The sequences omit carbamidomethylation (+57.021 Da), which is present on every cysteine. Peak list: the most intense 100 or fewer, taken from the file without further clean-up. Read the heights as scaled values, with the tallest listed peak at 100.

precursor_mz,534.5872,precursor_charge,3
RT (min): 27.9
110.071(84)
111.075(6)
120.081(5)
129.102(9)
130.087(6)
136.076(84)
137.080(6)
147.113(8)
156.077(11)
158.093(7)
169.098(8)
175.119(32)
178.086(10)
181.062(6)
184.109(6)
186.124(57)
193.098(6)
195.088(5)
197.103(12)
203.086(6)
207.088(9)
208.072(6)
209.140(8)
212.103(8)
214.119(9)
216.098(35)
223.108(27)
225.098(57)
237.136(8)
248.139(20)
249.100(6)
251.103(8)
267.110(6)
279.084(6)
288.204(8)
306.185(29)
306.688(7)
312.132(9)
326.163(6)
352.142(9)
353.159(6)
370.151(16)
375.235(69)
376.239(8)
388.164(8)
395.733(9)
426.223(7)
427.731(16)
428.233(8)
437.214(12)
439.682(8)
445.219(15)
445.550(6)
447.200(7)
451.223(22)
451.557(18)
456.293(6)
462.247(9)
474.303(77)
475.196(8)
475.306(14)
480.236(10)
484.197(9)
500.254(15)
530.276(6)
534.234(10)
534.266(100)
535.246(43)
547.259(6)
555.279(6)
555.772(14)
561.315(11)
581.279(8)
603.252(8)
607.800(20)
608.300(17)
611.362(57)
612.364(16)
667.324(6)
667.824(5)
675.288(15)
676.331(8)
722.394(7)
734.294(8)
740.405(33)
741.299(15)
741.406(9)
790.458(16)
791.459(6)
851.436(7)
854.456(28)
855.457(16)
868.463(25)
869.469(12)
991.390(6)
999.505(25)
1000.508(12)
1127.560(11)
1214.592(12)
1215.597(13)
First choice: YSHSQMQEHVSLR, probability 99%
Modified residues: none
Monoisotopic mass: 1600.7416 Da
Precursor mass error: -1.2 ppm
Bonds covered: 12 of 12
Protein: Collagen alpha-1(VI) chain (COL6A1, P12109)
Protein's organism: Homo sapiens
Stretches of unproven order: none
Peak identities:
110.071 imm(H)
111.075 imm(H) iso1
136.076 imm(Y)
137.080 imm(Y) iso1
158.093 y1-NH3
175.119 y1
197.103 internal SH-CO
207.088 internal SH-H2O
209.140 internal HV-CO
216.098 internal SQ
223.108 a2
225.098 internal SH
237.136 internal HV
249.100 internal EH-H2O
251.103 b2
267.110 internal EH
288.204 y2
306.185 y5 2+
306.688 y5 2+ iso1
312.132 internal SHS
353.159 internal HSQ
370.151 b3-H2O
375.235 y3
376.239 y3 iso1
388.164 b3
426.223 y7-NH3 2+
447.200 a4
451.223 y11 3+
451.557 y11 3+ iso1
456.293 y4-H2O
474.303 y4
475.196 b4
475.306 y4 iso1
480.236 y12 3+
484.197 internal HSQM
500.254 y8 2+
555.279 y9-H2O 2+
555.772 y9-NH3 2+
603.252 b5
607.800 y10 2+
608.300 y10 2+ iso1
611.362 y5
612.364 y5 iso1
667.324 y11-H2O 2+
667.824 y11-H2O 2+ iso1
676.331 y11 2+
722.394 y6-H2O
734.294 b6
740.405 y6
741.406 y6 iso1
851.436 y7-NH3
868.463 y7
869.469 y7 iso1
991.390 b8
999.505 y8
1000.508 y8 iso1
1127.560 y9
1214.592 y10
1215.597 y10 iso1

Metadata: Organism of origin: Homo sapiens. Sample conditions: clinical group: histologically normal; time: adult; material: urinary bladder; extract: basic reversed-phase peptide fractionation; method: basic reversed-phase fractionation, LTQ Orbitrap Elite; fraction: 04. Fragmentation was done with HCD.